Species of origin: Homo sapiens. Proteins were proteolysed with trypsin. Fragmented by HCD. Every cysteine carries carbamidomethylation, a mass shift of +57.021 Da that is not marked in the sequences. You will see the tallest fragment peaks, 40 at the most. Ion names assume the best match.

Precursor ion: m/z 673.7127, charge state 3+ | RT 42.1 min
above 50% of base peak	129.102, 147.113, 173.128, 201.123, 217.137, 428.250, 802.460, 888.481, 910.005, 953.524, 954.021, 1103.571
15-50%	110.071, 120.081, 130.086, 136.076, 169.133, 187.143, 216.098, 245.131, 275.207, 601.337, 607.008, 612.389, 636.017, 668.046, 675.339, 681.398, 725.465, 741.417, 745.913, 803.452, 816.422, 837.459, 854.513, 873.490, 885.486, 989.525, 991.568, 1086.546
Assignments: {"147.113": "y1", "275.207": "y2", "725.465": "y6", "854.513": "y7", "991.568": "y8", "681.398": "y11^2+", "745.913": "y12^2+", "802.460": "y13^2+", "910.005": "y15^2+", "607.008": "y15^3+", "953.524": "y16^2+", "636.017": "y16^3+", "201.123": "b2", "816.422": "b14^2+", "129.102": "y1-18", "130.086": "y1-17", "173.128": "a2", "216.098": "int SQ", "110.071": "immonium H", "954.021": "y16^2+ isotope"}
Peptide candidates:
1. LSSQIEKLEHEISHLKK | very strong, 99%
Modifications: none
Chemical formula: C89H151N25O28
Order not fixed by the main ion series: S3-Q4, K7-E9, I12-H14